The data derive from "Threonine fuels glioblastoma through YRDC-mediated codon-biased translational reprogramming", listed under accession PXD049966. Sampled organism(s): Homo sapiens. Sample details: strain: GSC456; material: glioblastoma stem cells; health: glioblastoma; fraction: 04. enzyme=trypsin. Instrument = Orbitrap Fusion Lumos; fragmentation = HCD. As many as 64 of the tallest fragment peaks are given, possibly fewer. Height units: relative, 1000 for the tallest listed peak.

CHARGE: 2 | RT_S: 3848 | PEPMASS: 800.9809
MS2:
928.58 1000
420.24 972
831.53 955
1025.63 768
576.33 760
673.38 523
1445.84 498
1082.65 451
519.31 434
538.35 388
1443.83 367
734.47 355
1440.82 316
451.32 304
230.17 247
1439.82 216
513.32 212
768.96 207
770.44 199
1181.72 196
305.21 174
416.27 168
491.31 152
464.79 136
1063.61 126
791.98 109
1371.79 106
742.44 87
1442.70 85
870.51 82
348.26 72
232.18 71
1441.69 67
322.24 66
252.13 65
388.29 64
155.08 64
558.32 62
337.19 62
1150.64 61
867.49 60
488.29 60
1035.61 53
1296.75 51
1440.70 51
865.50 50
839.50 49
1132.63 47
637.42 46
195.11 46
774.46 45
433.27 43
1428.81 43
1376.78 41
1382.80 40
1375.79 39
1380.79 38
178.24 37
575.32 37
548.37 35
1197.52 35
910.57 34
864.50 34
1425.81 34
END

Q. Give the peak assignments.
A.
ion	m/z
y6	928.58
b1	420.24
y5	831.53
y7	1025.63
b3	576.33
b4	673.38
y8	1082.65
b2	519.31
y2	538.35
y4	734.47
y1	451.32
y7++	513.32
b5	770.44
y9	1181.72
intact tag	305.21
y5++	416.27
a2	491.31
y6++	464.79
b8	1063.61
precursor-H2O++	791.98
a5	742.44
int. GPP	252.13
int. GP	155.08
b3-H2O	558.32
b9	1150.64
b6	867.49
int. PPPPV	488.29
a8	1035.61
a6	839.50
b9-H2O	1132.63
y3	637.42
int. PP	195.11
y6-H2O	910.57

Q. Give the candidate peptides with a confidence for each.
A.
  [+304.2071]-DVGPPPPVSK[+304.2071]	firm, 99%